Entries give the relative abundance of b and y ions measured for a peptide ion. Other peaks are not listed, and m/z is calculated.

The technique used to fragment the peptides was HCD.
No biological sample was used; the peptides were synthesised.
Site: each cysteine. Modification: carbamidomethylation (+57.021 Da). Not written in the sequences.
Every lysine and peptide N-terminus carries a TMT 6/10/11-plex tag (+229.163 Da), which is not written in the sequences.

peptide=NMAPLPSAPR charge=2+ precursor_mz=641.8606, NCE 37
mz 175.119 | ab 210 | assignment y1
mz 272.172 | ab 210 | assignment y2
mz 343.209 | ab 90 | assignment y3
mz 344.213 | ab 569 | assignment b1
mz 430.241 | ab 30 | assignment y4
mz 475.254 | ab 589 | assignment b2
mz 527.294 | ab 250 | assignment y5
mz 546.291 | ab 999 | assignment b3
mz 640.378 | ab 40 | assignment y6
mz 643.344 | ab 160 | assignment b4
mz 737.430 | ab 689 | assignment y7
mz 756.428 | ab 739 | assignment b5
mz 808.468 | ab 370 | assignment y8
mz 939.508 | ab 320 | assignment y9
mz 940.512 | ab 220 | assignment b7
mz 1011.549 | ab 140 | assignment b8

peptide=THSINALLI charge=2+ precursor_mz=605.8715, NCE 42
mz 132.102 | ab 20 | assignment y1
mz 245.186 | ab 60 | assignment y2
mz 331.218 | ab 30 | assignment b1
mz 334.700 | ab 140 | assignment b4++
mz 391.722 | ab 999 | assignment b5++
mz 427.240 | ab 470 | assignment b6++
mz 468.277 | ab 140 | assignment b2
mz 555.309 | ab 220 | assignment b3
mz 668.393 | ab 70 | assignment b4
mz 782.436 | ab 120 | assignment b5
mz 853.473 | ab 90 | assignment b6
mz 966.557 | ab 20 | assignment b7

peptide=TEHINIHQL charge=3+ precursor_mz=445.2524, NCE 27
mz 132.102 | ab 96 | assignment y1
mz 260.160 | ab 181 | assignment y2
mz 299.163 | ab 989 | assignment b3++
mz 331.218 | ab 32 | assignment b1
mz 355.705 | ab 159 | assignment b4++
mz 369.219 | ab 64 | assignment y6++
mz 397.219 | ab 255 | assignment y3
mz 412.727 | ab 999 | assignment b5++
mz 437.748 | ab 53 | assignment y7++
mz 460.260 | ab 808 | assignment b2
mz 469.269 | ab 584 | assignment b6++
mz 510.303 | ab 96 | assignment y4
mz 537.798 | ab 978 | assignment b7++
mz 597.319 | ab 904 | assignment b3
mz 601.828 | ab 213 | assignment b8++
mz 624.346 | ab 414 | assignment y5
mz 710.403 | ab 64 | assignment b4
mz 737.430 | ab 170 | assignment y6
mz 824.446 | ab 128 | assignment b5
mz 937.530 | ab 414 | assignment b6